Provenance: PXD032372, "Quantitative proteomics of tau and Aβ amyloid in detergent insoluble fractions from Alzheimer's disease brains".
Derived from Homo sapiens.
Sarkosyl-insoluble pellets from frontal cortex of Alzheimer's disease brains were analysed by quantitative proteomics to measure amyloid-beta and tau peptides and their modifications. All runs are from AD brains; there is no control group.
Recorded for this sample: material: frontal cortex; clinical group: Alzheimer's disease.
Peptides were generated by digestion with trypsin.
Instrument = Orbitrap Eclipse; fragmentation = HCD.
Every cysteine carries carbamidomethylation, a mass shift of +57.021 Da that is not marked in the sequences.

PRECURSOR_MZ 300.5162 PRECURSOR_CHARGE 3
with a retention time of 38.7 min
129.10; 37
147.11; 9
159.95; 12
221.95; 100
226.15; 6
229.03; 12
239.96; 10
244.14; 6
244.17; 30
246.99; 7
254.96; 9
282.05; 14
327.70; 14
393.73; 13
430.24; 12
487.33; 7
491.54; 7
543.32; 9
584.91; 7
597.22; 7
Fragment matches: 147.11 y(1) +K | 244.17 y(2) +P | 430.24 y(3) +W | 543.32 y(4) +I | 393.73 y(6)++ +DK | 129.10 y(1)-H2O | 226.15 y(2)-H2O | 327.70 y(5)-NH3++
Best match: LDKIWPK, 50%; or IDKIWPK, 50%